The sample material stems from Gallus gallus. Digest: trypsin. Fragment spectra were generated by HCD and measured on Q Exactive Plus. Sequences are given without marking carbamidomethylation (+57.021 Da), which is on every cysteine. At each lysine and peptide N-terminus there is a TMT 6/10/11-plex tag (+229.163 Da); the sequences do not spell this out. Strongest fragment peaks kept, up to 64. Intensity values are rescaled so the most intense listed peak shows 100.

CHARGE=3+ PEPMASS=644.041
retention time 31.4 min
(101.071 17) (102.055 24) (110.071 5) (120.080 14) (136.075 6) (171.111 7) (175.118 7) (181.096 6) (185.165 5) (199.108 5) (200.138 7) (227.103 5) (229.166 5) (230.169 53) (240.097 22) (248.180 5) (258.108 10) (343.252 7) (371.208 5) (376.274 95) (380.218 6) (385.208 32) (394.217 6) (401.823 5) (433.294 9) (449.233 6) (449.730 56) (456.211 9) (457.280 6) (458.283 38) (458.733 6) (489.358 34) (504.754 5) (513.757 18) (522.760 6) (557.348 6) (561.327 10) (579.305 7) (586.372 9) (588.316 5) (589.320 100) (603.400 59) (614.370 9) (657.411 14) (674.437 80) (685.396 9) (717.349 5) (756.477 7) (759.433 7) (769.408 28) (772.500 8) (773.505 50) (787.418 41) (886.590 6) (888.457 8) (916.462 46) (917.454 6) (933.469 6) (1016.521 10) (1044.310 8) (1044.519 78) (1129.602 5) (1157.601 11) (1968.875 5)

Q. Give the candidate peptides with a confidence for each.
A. LDMPTEQIVANLK [99%]

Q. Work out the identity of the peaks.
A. 101.071 imm(Q); 102.055 imm(E); 171.111 VA internal; 181.096 PT-H2O internal; 199.108 PT internal; 230.169 intact tag; 240.097 EQ-H2O internal; 258.108 EQ internal; 343.252 b(1); 376.274 y(1); 458.283 b(2); 489.358 y(2); 561.327 a(3); 586.372 y(3)-NH3; 589.320 b(3); 603.400 y(3); 657.411 y(4)-NH3; 674.437 y(4); 756.477 y(5)-NH3; 769.408 b(5)-H2O; 773.505 y(5); 787.418 b(5); 886.590 y(6); 916.462 b(6); 1016.521 a(7); 1044.519 b(7); 1129.602 a(8); 1157.601 b(8)

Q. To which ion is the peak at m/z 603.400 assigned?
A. The peak at m/z 603.400 comes from y(3), that is, the last 3 residues (NLK), charge 1+.

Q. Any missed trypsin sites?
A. None present.

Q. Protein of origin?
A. Mitochondrial ribosomal protein L1 (MRPL1, A0A8V0XS57), residues 435 to 447.

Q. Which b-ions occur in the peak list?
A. b1, b2, b3, b5, b6, b7 and b8.